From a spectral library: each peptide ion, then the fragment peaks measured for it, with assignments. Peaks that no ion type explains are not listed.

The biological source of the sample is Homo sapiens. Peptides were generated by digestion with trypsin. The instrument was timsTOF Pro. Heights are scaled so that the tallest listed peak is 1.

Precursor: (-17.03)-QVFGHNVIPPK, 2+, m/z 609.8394
244.166=0.32 (y2+)
341.220=0.59 (y3+)
454.308=0.06 (y4+)
524.263=0.13 (a5+)
552.257=0.23 (b5+)
638.310=0.14 (a6+)
666.302=0.60 (b6+)
737.377=0.22 (a7+)
765.370=1.00 (b7+)
850.455=0.12 (a8+)
878.452=0.75 (b8+)
How sure: almost certain

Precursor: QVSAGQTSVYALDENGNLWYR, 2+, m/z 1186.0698
368.194=0.60 (b4-H2O+)
443.231=0.32 (b5+)
524.262=0.25 (y3+)
554.262=0.45 (b6-NH3+)
637.353=0.52 (y4+)
654.320=0.33 (b7-H2O+)
672.327=0.25 (b7+)
759.369=0.25 (b8+)
808.420=0.35 (y6+)
892.414=0.25 (y15-NH3++)
964.958=0.42 (y16++)
993.457=0.28 (y17++)
993.502=0.26 (a10+)
1021.495=0.34 (b10+)
1072.502=0.30 (y19++)
1074.501=0.31 (b11-H2O+)
1075.511=0.37 (b11-NH3+)
1177.048=1.00 (parent-H2O++)
1177.579=0.27 (parent-NH3++)
1279.606=0.33 (y10+)
1280.609=0.39 (y10+ iso1)
How sure: almost certain

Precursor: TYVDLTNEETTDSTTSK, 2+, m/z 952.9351
215.140=0.11 (internal LT)
237.126=0.24 (a2+)
265.121=0.10 (b2+)
330.165=0.10 (internal DLT)
335.195=0.16 (y3+)
364.188=0.28 (b3+)
436.243=0.10 (y4+)
479.214=0.67 (b4+)
564.306=0.18 (a5+)
592.301=0.59 (b5+)
638.303=0.31 (y6+)
665.354=0.09 (a6+)
675.338=0.18 (b6-H2O+)
693.348=0.46 (b6+)
739.352=0.53 (y7+)
807.392=0.11 (b7+)
811.877=0.11 (y15-H2O++)
840.398=0.26 (y8+)
919.405=0.18 (b8-NH3+)
936.426=0.23 (b8+)
969.439=0.46 (y9+)
1098.491=0.17 (y10+)
1212.520=0.51 (y11+)
1313.571=1.00 (y12+)
1541.680=0.15 (y14+)
How sure: almost certain